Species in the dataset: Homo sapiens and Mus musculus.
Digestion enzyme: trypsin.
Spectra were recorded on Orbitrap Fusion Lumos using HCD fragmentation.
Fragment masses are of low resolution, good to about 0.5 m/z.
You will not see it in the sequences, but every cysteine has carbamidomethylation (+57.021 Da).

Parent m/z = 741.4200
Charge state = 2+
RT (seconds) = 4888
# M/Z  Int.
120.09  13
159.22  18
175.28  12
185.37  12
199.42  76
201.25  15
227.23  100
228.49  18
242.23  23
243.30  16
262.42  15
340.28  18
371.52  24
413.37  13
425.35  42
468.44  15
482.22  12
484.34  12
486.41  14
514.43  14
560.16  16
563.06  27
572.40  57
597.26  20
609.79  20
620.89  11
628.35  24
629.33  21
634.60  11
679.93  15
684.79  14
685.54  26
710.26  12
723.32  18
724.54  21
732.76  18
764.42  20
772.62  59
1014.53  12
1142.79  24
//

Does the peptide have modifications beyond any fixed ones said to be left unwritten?
No modifications to list.

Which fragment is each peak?
y(1) +R at 175.28 | y(2) +S at 262.42 | y(3) +Y at 425.35 | y(4) +F at 572.40 | y(5) +L at 685.54 | y(6) +S at 772.62 | y(8) +EL at 1014.53 | y(9) +Q at 1142.79 | b(2) +LL at 227.23 | b(3) +L at 340.28 | b(4) +Q at 468.44 | b(5) +E at 597.26 | y(9)-H2O++ at 563.06 | a(2) at 199.42 | prec-H2O++ at 732.76 | imm(F) at 120.09

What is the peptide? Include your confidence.
LLLQELSLFYSR [almost certain]